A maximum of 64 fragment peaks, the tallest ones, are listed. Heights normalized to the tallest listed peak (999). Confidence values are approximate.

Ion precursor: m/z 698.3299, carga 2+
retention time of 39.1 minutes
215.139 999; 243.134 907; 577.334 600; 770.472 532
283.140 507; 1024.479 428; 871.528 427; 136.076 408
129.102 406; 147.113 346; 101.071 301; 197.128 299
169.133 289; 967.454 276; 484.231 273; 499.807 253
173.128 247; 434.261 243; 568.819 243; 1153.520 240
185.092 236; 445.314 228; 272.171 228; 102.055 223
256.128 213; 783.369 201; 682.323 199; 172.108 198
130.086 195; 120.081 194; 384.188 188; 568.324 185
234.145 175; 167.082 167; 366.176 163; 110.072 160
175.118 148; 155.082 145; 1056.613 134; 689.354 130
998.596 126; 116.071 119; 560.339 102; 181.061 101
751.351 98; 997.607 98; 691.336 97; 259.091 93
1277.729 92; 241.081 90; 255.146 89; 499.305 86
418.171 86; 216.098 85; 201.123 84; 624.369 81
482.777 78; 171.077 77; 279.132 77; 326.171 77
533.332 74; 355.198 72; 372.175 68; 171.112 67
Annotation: 147.113 y1 +K; 234.145 y2 +S; 434.261 y4 +SL; 533.332 y5 +V; 682.323 y6 +C(+45.99); 783.369 y7 +T; 967.454 y9 +PS; 484.231 y9++; 1024.479 y10 +G; 1153.520 y11 +E; 243.134 b2 +LE; 372.175 b3 +E; 129.102 y1-H2O; 130.086 y1-NH3; 215.139 a2; 102.055 imm E
Peptide call: LEEGPSTC(+45.99)VSLSK [99%]
Calculated monoisotopic mass: 1394.6422 Da
Matched intensity: 37%
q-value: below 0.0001
Measured neutral mass: 1394.645 Da
Order not fixed by the main ion series: L1-E2, P5-S6, S10-L11

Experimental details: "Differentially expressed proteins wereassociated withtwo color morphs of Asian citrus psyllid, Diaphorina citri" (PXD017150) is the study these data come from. Organism(s): Diaphorina citri. Proteolytic enzyme: trypsin. Analysis was carried out on Q Exactive.